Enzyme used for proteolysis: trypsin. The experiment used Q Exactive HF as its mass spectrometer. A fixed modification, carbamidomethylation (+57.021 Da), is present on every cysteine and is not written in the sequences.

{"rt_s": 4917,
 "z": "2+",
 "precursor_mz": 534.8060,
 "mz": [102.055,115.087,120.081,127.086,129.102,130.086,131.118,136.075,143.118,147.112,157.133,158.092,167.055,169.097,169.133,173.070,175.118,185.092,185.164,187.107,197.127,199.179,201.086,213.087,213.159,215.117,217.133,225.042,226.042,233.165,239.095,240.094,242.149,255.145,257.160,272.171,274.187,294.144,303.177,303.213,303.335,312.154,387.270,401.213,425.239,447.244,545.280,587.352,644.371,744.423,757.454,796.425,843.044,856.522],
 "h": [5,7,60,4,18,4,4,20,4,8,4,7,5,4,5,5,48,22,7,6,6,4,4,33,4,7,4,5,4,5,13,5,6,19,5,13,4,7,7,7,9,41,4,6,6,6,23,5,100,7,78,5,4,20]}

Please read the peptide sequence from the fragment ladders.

The uncharged mass of the precursor at m/z 534.8060 (2+) is 1067.597 Da.

y series from the C-terminal end, starting value H2O + H+ (19.018):
y1 175.118: +156.100 = R
y2 274.187: +99.069 = V
y3 387.270: +113.083 = L/I
y5 587.352: +200.082 = a gap (could be A + E, in either order)
y6 644.371: +57.019 = G
y7 757.454: +113.083 = L/I
y8 856.522: +99.068 = V
Delta mass, final y ion to intact peptide (MH+): 212.08 = a gap (could be D + P, in either order)

b ladder, starting at 1.007 for a proton, read from the N-terminus:
b2 213.087: +212.080 = a gap (could be D + P, in either order)
b3 312.154: +99.067 = V
b4 425.239: +113.085 = L/I

Together the steps give [gap 212.080]VLG[gap 200.082]LVR, with each open stretch written as its mass. Mass does not tell L from I, so L stands for either.

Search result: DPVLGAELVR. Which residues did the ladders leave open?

DP accounts for the 212.080 gap (calc. 212.080).
AE accounts for the 200.082 gap (calc. 200.080).
Calculated mass 1067.598 Da; observed 1067.597 Da.

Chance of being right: 0.99
Peaks accounted for: 175.12 y1+, 274.19 y2+, 387.27 y3+, 587.35 y5+, 644.37 y6+, 757.45 y7+, 856.52 y8+, 213.09 b2+, 312.15 b3+, 425.24 b4+, 158.09 y1-NH3+, 257.16 y2-NH3+, 294.14 b3-H2O+, 185.09 a2+, 169.13 internal PV-CO, 185.16 internal VL-CO, 197.13 internal PV, 201.09 internal AE, 213.16 internal VL, 242.15 internal LGA, 102.06 imm E